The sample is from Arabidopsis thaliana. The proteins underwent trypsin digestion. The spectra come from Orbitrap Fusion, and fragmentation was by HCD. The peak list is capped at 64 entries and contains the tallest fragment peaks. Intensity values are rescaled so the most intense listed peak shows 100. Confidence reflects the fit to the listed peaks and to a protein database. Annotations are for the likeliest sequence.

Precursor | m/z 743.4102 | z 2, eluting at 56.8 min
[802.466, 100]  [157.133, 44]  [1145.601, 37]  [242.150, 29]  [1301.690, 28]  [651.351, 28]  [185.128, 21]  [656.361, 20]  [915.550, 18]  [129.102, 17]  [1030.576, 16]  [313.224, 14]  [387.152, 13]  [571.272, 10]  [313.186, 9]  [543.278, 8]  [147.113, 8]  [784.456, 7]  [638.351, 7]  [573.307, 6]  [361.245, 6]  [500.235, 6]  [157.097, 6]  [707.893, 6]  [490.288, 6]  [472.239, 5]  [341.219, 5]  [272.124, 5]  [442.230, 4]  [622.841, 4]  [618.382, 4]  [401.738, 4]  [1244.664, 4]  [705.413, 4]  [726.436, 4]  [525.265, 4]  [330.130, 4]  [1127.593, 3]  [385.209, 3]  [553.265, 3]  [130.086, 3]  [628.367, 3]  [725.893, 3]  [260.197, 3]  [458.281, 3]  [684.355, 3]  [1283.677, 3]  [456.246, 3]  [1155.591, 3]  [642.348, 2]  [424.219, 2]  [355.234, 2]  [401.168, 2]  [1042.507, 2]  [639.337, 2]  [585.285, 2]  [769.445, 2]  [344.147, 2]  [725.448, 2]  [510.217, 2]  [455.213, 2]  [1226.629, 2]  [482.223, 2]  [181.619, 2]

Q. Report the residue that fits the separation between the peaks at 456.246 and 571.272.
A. They sit 115.026 apart, and that matches aspartate (D) (residue mass 115.027).

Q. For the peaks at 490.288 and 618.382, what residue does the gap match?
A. With a residue mass of 128.095, lysine (K) matches the gap of 128.094.

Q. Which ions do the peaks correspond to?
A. 147.113 = y1; 260.197 = y2; 361.245 = y3; 490.288 = y4; 618.382 = y5; 705.413 = y6; 802.466 = y7; 401.738 = y7^2; 915.550 = y8; 458.281 = y8^2; 1030.576 = y9; 1145.601 = y10; 573.307 = y10^2; 1244.664 = y11; 622.841 = y11^2; 1301.690 = y12; 651.351 = y12^2; 707.893 = y13^2; 185.128 = b2; 242.150 = b3; 341.219 = b4; 456.246 = b5; 571.272 = b6; 684.355 = b7; 1226.629 = b12; 129.102 = y1-18; 130.086 = y1-17; 784.456 = y7-18; 1127.593 = y10-18; 1283.677 = y12-18; 642.348 = y12-18^2; 553.265 = b6-18; 157.133 = a2; 313.224 = a4; 543.278 = a6; 656.361 = a7; 157.097 = int GV; 272.124 = int GVD; 313.186 = int PSK; 330.130 = int VDD; 344.147 = int DDI; 385.209 = int IGVD; 387.152 = int GVDD; 442.230 = int PSKE

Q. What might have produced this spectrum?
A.
- AIGVDDIPSKETLK (confidence 99%)

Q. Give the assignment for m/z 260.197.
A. The signal at m/z 260.197 corresponds to y2, namely the last 2 residues (LK), charge 1+.

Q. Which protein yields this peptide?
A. D-3-phosphoglycerate dehydrogenase 1, chloroplastic (PGDH1, O49485), residues 574 to 587; it is shared, with other genes numbering 1.

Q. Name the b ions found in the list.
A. b2, b3, b4, b5, b6, b7 and b12.